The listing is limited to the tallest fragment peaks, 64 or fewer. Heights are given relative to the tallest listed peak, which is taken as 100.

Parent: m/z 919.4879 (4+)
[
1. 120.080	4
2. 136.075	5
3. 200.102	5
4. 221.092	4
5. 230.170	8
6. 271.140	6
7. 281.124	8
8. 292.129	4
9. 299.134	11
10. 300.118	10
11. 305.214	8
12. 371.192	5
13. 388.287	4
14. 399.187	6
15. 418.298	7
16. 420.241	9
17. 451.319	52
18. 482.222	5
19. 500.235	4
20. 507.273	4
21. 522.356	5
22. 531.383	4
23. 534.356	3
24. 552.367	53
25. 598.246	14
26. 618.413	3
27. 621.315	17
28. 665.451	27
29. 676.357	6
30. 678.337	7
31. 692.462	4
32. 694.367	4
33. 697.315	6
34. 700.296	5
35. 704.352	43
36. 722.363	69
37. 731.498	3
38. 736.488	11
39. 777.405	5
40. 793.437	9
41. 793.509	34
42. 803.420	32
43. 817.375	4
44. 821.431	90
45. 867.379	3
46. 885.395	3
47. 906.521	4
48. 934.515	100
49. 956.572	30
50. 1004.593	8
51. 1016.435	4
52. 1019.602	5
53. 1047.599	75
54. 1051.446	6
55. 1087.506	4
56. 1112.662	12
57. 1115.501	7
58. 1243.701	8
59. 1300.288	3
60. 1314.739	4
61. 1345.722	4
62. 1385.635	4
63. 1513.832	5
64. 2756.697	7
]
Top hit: (+304.21)-DSNTVLLPSNPSDVTSMVAQAMGVYGALTK(+304.21) - 0.99
Molecular formula: C147[13C]14H266N36[15N]4O52S2
Monoisotopic mass: 3673.9192 Da
Precursor error: +0.9 ppm
Matched intensity: 86%
Bonds covered: 18 of 29
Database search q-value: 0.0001
Protein match: Stomatin-like protein 2, mitochondrial (Stoml2, Q99JB2)
Neutral mass: 3673.922 Da
Order not fixed by the main ion series: P8-N10, P11-V18, A19-Q20, G23-V24
Peak annotations: imm. Y at 136.08, internal-AQ at 200.10, internal-YG at 221.09, internal-AQA at 271.14, internal-PSN-H2O at 281.12, internal-YGA at 292.13, internal-PSN at 299.13, internal-PSD at 300.12, tag ion at 305.21, internal-PSDV at 399.19, b(1) at 420.24, y(1) at 451.32, internal-PSDVT at 500.24, b(2) at 507.27, y(2)-H2O at 534.36, y(2) at 552.37, internal-PSNPSD at 598.25, b(3) at 621.32, y(3) at 665.45, a(4) at 694.37, b(4)-H2O at 704.35, b(4) at 722.36, y(4) at 736.49, a(5) at 793.44, y(5) at 793.51, b(5)-H2O at 803.42, b(5) at 821.43, a(6) at 906.52, b(6) at 934.52, y(6) at 956.57, a(7) at 1019.60, b(7) at 1047.60, y(8) at 1112.66, y(9) at 1243.70, y(10) at 1314.74, b(10) at 1345.72, y(12) at 1513.83

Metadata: Derived from Mus musculus. The sample: material: chondrocytes; extract: total protein (unenriched); fraction: 08. Proteolytic enzyme: trypsin. The instrument used was Orbitrap Fusion Lumos.